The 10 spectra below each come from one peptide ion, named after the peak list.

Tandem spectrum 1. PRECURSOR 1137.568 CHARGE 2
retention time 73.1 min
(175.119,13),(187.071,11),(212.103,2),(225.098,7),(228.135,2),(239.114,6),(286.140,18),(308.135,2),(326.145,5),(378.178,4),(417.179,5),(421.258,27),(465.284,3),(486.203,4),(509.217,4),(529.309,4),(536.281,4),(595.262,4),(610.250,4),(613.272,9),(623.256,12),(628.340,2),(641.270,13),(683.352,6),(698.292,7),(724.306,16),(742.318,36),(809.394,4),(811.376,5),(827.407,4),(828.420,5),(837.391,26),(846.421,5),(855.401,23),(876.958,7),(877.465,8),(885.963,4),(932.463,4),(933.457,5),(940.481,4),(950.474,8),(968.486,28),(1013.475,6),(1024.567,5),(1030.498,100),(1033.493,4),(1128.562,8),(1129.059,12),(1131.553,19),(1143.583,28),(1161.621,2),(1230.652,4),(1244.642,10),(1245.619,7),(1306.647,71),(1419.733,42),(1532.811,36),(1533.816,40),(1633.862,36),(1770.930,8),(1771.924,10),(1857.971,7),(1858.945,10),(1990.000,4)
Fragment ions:
y1+: 175.119
y3+: 421.258
y4+: 536.281
y5+: 683.352
y6+: 846.421
y7+: 933.457
y8+: 1030.498
y9+: 1143.583
y10+: 1306.647
y11+: 1419.733
y12+: 1532.811
y13+: 1633.862
y14+: 1770.930
y14++: 885.963
y15+: 1857.971
b2+: 187.071
b3+: 286.140
b4+: 417.179
b6+: 641.270
b7+: 742.318
b8+: 855.401
b9+: 968.486
b10+: 1131.553
b11+: 1244.642
y8-NH3+: 1013.475
y14-H2O++: 876.958
b5-H2O+: 486.203
b6-H2O+: 623.256
b7-H2O+: 724.306
b8-H2O+: 837.391
b9-H2O+: 950.474
a6+: 613.272
a8+: 827.407
parent-H2O++: 1128.562
parent-NH3++: 1129.059
SH internal: 225.098
HT internal: 239.114
SHT-H2O internal: 308.135
SHT internal: 326.145
HTLI internal: 465.284
PSYFD internal: 610.250
y14-H2O++ 13C: 877.465
y12+ 13C: 1533.816
y14+ 13C: 1771.924
Rank 1: DAVMSHTLIYIPSYFDFVR
How sure: 0.99
Share of listed intensity explained: 90% | Protein: U3 small nucleolar RNA-associated protein 25 homolog (UTP25, Q68CQ4)

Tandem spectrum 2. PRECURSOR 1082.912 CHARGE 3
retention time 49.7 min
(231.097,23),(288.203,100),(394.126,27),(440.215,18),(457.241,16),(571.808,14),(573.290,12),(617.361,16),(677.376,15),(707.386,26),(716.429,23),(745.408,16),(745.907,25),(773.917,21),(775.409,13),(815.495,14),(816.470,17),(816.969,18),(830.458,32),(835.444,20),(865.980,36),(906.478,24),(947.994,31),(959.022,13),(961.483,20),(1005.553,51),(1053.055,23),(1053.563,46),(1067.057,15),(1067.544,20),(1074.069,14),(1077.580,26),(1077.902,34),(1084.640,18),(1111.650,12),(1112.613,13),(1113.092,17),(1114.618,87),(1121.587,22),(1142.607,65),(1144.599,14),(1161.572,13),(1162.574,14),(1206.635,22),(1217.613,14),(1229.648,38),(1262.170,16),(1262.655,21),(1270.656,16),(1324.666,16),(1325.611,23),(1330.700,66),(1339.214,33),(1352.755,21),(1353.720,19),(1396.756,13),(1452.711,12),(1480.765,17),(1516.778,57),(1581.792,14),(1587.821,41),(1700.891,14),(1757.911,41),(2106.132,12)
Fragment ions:
y2+: 288.203
y5+: 617.361
y6+: 716.429
y7+: 815.495
y10+: 1114.618
y11+: 1229.648
y12+: 1330.700
y13+: 1516.778
y14+: 1587.821
y15+: 1700.891
y16+: 1757.911
y17++: 947.994
y19++: 1053.055
y20++: 1121.587
y22++: 1206.635
y23++: 1270.656
y24++: 1339.214
b5+: 457.241
b7+: 707.386
b8+: 835.444
b9+: 906.478
b10+: 1005.553
b11+: 1142.607
b11++: 571.808
b13+: 1352.755
b14++: 745.408
b15++: 773.917
b16++: 830.458
b17++: 865.980
b18++: 959.022
b20++: 1067.057
y20-NH3++: 1113.092
y23-NH3++: 1262.170
b5-NH3+: 440.215
b14++ 13C: 745.907
y19++ 13C: 1053.563
Rank 1: TGLNALHQAVHPIHGLAWTDGNQVVLTDLR
How sure: 0.99
Share of listed intensity explained: 70% | Protein: WD repeat and coiled-coil-containing protein (WDCP, Q9H6R7)

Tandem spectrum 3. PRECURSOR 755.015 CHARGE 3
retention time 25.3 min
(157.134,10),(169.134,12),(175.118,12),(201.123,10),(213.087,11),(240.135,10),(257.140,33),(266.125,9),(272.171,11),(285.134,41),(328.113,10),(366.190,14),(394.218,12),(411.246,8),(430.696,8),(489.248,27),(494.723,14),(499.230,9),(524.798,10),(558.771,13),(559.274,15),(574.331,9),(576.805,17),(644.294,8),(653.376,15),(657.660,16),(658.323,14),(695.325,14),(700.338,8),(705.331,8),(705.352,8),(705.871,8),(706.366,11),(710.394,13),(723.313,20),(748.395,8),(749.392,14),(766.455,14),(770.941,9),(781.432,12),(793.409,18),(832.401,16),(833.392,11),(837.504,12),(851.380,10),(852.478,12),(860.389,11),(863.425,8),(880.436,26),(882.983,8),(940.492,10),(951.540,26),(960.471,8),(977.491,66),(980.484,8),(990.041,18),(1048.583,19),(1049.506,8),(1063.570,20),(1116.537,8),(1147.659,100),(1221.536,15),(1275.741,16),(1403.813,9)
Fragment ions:
y7+: 706.366
y8+: 793.409
y9+: 880.436
y10+: 977.491
y10++: 489.248
b2+: 201.123
b6+: 644.294
y10-NH3+: 960.471
y14-H2O++: 695.325
Rank 1: LSAEENPDDSEVPSSSGINSTK
How sure: 0.90
Share of listed intensity explained: 19% | Protein: General transcription factor 3C polypeptide 3 (GTF3C3, Q9Y5Q9)

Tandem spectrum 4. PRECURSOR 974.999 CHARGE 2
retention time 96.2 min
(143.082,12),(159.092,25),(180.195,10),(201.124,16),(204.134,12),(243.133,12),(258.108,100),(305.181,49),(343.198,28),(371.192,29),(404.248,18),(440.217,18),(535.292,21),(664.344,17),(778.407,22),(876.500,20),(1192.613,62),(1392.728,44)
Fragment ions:
y2+: 204.134
y3+: 305.181
y4+: 404.248
y5+: 535.292
y6+: 664.344
y8+: 876.500
y11+: 1192.613
y13+: 1392.728
b2+: 143.082
b3+: 258.108
b4+: 371.192
a4+: 343.198
SL internal: 201.124
IE internal: 243.133
Imm-W: 159.092
Rank 1: AADIWSLGC[+57.0215]VVIEMVTGK
How sure: 0.99
Share of listed intensity explained: 90% | Protein: Mitogen-activated protein kinase kinase kinase 4 (MAP3K4, Q9Y6R4)

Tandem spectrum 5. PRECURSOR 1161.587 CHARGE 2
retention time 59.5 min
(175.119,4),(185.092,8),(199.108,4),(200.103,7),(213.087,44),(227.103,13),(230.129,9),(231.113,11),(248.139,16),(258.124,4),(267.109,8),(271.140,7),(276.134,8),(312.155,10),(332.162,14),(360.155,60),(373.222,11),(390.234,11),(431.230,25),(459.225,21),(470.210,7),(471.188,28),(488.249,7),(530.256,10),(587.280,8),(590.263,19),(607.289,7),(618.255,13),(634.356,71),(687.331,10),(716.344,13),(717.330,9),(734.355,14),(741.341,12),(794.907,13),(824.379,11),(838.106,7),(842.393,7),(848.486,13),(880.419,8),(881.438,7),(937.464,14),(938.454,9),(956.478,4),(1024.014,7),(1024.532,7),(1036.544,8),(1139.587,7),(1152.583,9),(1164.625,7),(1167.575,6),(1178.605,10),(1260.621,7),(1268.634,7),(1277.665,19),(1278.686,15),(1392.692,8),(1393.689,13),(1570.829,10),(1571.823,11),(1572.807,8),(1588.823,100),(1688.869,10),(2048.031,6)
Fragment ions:
y3+: 390.234
y5+: 634.356
y7+: 848.486
y10+: 1178.605
y11+: 1277.665
y12+: 1392.692
y14+: 1588.823
y14++: 794.907
y18++: 1024.014
b2+: 276.134
b6+: 734.355
b2-H2O+: 258.124
b4-NH3+: 471.188
b5-NH3+: 618.255
b6-H2O+: 716.344
b6-NH3+: 717.330
a2+: 248.139
parent-H2O++: 1152.583
PD-CO internal: 185.092
PD internal: 213.087
PVD internal: 312.155
FPD internal: 360.155
PFK internal: 373.222
PDFV internal: 459.225
PFKD internal: 488.249
y12+ 13C: 1393.689
Rank 1: QFPDFVPVDVNTDTIPFKDK
How sure: 0.90
Share of listed intensity explained: 60% | Protein: ATP-dependent RNA helicase DDX55 (DDX55, Q8NHQ9)

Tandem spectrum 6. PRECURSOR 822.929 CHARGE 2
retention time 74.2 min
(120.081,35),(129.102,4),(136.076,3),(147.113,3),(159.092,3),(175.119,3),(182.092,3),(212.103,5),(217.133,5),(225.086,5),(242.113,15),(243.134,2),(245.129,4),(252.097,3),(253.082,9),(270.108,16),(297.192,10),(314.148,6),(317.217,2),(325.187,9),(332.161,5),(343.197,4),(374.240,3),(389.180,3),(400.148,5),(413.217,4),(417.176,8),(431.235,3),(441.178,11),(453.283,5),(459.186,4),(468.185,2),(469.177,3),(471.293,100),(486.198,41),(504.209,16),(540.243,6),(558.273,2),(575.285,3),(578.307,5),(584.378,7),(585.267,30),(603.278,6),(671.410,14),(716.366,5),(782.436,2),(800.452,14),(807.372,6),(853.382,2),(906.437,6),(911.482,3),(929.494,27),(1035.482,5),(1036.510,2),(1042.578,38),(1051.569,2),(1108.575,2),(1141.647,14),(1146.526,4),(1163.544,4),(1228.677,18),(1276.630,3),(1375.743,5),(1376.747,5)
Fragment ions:
y1+: 175.119
y6+: 716.366
y9+: 1042.578
y10+: 1141.647
b4+: 504.209
b5+: 603.278
b8+: 929.494
b4-H2O+: 486.198
b5-H2O+: 585.267
b8-H2O+: 911.482
a5+: 575.285
Rank 1: LC[+57.0215]TEVRVANELNAR
How sure: 0.90
Share of listed intensity explained: 31% | Protein: Solute carrier family 66 member 2 (SLC66A2, Q8N2U9)

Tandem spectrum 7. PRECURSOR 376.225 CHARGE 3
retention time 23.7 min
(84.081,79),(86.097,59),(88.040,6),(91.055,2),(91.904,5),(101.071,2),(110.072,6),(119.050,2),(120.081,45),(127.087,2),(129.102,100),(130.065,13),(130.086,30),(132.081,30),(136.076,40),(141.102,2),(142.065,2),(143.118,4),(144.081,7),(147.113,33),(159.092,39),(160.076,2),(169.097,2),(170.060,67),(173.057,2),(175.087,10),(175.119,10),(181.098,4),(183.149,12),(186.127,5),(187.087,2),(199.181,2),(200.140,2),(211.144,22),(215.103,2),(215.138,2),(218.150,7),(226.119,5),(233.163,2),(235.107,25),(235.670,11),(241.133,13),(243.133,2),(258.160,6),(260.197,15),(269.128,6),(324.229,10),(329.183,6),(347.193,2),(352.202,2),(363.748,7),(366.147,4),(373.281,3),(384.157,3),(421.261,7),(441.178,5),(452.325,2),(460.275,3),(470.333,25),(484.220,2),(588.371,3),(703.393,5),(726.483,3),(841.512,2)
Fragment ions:
y1+: 147.113
y2+: 260.197
y3+: 373.281
y4+: 470.333
y4++: 235.670
y7+: 726.483
y7++: 363.748
y8+: 841.512
y8++: 421.261
y1-H2O+: 129.102
y1-NH3+: 130.086
y4-H2O+: 452.325
a2+: 258.160
PLL internal: 324.229
Imm-K-NH3: 84.081
Imm-L/I: 86.097
Imm-D: 88.040
Imm-W: 159.092
Rank 1: WVDGAKPLLK
How sure: 0.99
Share of listed intensity explained: 52% | Protein: Dedicator of cytokinesis protein 11 (DOCK11, Q5JSL3)

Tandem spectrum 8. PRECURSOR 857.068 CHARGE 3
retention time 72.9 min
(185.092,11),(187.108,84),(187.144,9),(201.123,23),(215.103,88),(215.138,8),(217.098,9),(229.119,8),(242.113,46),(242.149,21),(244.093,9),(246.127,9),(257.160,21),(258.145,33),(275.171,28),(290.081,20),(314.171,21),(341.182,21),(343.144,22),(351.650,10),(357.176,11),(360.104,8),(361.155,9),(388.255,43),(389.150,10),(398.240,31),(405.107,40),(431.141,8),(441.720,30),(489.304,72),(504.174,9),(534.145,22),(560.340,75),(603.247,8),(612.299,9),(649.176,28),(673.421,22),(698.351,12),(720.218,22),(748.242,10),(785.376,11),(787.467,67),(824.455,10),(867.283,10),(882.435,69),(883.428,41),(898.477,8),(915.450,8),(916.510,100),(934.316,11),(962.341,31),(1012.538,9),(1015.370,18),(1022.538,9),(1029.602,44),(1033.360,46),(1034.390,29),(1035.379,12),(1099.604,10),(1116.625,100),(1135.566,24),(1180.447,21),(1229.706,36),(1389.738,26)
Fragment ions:
y2+: 275.171
y3+: 388.255
y4+: 489.304
y5+: 560.340
y6+: 673.421
y7+: 787.467
y8+: 916.510
y9+: 1029.602
y10+: 1116.625
y11+: 1229.706
y12+: 1389.738
b2+: 215.103
b3+: 314.171
b5+: 603.247
b8+: 962.341
b10+: 1180.447
y2-H2O+: 257.160
y2-NH3+: 258.145
y10-NH3+: 1099.604
b9-H2O+: 1015.370
a2+: 187.108
TL-CO internal: 187.144
LS internal: 201.123
TL internal: 215.138
LQ internal: 242.149
EN internal: 244.093
C[+57.0215]E internal: 290.081
C[+57.0215]LS-H2O internal: 343.144
LEN internal: 357.176
DED internal: 360.104
C[+57.0215]LS internal: 361.155
VC[+57.0215]E internal: 389.150
C[+57.0215]ED internal: 405.107
DEDA internal: 431.141
VC[+57.0215]ED internal: 504.174
Rank 1: DVVC[+57.0215]EDEDAFC[+57.0215]LSLENIATLQK
How sure: 0.99
Share of listed intensity explained: 67% | Protein: Protein regulator of cytokinesis 1 (PRC1, O43663)

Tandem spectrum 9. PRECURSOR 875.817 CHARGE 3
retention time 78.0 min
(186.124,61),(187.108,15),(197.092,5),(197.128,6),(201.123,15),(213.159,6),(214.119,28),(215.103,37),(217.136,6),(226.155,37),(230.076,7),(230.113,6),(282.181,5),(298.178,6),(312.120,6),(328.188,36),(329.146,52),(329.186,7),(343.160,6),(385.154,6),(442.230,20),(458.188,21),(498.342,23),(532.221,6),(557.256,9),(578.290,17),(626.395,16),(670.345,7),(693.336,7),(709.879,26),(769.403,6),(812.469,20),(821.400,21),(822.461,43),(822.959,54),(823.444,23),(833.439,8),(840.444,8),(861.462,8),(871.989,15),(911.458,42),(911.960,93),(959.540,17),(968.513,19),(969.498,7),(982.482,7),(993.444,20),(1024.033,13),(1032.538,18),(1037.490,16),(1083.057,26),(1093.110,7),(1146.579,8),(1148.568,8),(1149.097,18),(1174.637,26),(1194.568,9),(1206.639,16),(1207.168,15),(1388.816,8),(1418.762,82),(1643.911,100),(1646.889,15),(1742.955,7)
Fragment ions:
y4+: 498.342
y5+: 626.395
y6+: 812.469
y7+: 959.540
y9+: 1174.637
y11+: 1418.762
y11++: 709.879
y13+: 1643.911
y13++: 822.461
y14+: 1742.955
y14++: 871.989
y20++: 1206.639
b2+: 214.119
b3+: 329.146
b4+: 442.230
b2-NH3+: 197.092
b3-NH3+: 312.120
a2+: 186.124
VD-CO internal: 187.108
VP internal: 197.128
VL internal: 213.159
VD internal: 215.103
PK internal: 226.155
ND internal: 230.076
VDL internal: 328.188
DLN internal: 343.160
DLND internal: 458.188
y13++ 13C: 822.959
Rank 1: NVDLNDVLVPKPFSQFWQPLLR
How sure: 0.90
Share of listed intensity explained: 60% | Protein: Ribosomal biogenesis protein LAS1L (LAS1L, Q9Y4W2)

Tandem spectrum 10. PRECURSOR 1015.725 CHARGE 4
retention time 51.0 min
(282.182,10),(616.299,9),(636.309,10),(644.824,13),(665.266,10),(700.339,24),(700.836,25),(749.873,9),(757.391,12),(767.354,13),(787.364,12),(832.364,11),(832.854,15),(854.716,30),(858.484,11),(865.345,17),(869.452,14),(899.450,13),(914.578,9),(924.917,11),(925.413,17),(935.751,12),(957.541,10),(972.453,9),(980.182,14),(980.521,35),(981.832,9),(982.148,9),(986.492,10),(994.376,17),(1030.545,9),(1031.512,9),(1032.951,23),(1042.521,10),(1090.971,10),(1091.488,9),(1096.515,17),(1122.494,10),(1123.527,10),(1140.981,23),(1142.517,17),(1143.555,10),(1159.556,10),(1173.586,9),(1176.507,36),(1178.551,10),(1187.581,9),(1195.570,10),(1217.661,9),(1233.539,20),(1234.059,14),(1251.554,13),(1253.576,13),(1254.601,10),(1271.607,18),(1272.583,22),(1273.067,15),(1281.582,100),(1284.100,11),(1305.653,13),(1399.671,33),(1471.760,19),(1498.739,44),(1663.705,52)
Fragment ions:
y5+: 665.266
y7+: 865.345
y8+: 994.376
y9+: 1122.494
y13+: 1663.705
y13++: 832.364
y15++: 924.917
y17++: 1032.951
y19++: 1140.981
y20++: 1176.507
y22++: 1281.582
y22+++: 854.716
b8+: 869.452
b11+: 1271.607
b11++: 636.309
b12+: 1399.671
b12++: 700.339
b13+: 1498.739
b13++: 749.873
y22-H2O++: 1272.583
y22-NH3++: 1273.067
PIA internal: 282.182
b12++ 13C: 700.836
y15++ 13C: 925.413
Rank 1: FGVSELVHLC[+57.0215]EQVPIATDSEGKPWEEKEAENC[+57.0215]ESR
How sure: 0.90
Share of listed intensity explained: 54% | Protein: Structure-specific endonuclease subunit SLX4 (SLX4, Q8IY92)

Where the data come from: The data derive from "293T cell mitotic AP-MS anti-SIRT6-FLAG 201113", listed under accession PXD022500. Taxon: Homo sapiens. Sample details: strain: HEK293T; material: cells; treatment: paclitaxel (mitotic arrest); time: mitosis; medium: DMEM with 10% fetal bovine serum; extract: anti-FLAG immunoprecipitation, in-gel digest. Enzyme used for proteolysis: trypsin. Run on Q Exactive HF, fragmented with HCD.